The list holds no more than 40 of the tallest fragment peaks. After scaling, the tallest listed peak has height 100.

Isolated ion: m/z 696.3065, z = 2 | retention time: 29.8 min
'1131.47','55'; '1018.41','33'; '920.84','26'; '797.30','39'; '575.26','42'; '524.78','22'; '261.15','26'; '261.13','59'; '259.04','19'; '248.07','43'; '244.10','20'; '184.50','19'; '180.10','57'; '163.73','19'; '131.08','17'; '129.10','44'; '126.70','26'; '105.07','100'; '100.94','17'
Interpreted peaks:
- y2, 261.15
- y9, 1018.41
- b2, 261.13
- b10, 1131.47
- y1-H2O, 129.10
Likeliest peptide: IM[+15.9949]IDC[+57.0215]SHGNSNK (prob. 0.90)
Precursor error: +1.1 ppm; Neutral mass: 1390.598 Da; Residues the ladder does not order: I1-M2, D4-S10, N11-K12

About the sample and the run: For digestion, trypsin was used. How were the ions fragmented? By HCD.